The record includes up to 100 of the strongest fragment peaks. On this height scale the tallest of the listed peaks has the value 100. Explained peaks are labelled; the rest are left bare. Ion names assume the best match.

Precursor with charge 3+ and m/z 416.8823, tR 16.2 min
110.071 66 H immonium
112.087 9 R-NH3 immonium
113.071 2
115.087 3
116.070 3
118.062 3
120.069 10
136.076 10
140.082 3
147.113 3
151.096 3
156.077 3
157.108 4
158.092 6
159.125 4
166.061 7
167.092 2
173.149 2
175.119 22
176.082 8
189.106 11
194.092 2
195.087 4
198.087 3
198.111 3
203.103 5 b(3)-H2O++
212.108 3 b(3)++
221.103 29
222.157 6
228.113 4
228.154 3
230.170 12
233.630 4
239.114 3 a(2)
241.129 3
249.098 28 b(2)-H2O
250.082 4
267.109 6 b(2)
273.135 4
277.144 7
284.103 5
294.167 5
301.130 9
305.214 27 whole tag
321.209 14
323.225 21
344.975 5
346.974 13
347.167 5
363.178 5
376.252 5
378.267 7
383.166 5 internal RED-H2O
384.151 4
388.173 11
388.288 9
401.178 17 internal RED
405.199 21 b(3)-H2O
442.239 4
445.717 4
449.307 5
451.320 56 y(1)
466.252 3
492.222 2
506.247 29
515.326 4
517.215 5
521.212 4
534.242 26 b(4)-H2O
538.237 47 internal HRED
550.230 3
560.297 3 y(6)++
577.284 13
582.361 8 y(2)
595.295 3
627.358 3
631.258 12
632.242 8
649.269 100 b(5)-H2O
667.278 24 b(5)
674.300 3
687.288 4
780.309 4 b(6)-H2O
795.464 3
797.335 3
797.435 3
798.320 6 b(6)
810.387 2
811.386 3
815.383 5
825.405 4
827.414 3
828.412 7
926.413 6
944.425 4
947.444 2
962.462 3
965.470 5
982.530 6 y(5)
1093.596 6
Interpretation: EHREDMK(+304.21)
Confidence in the match: good
Close rivals: n/a
Modifications: a TMTpro tag on K7; Formula: C45[13C]7H86N14[15N]2O17S; Mass error: -0.2 ppm; Share of listed intensity explained: 49%; Cleavages seen: 5 of 6; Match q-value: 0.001; From protein: Queuosine 5'-phosphate N-glycosylase/hydrolase (QNG1, G3X8U3); Protein's organism: Mus musculus; Residues the ladder does not order: E4-D5

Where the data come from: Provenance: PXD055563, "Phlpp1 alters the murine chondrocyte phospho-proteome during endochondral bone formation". Sampled organism(s): Mus musculus. Experimental condition: material: chondrocytes; extract: total protein (unenriched); fraction: 08. The sample was digested using trypsin. The measurements were made on Orbitrap Fusion Lumos.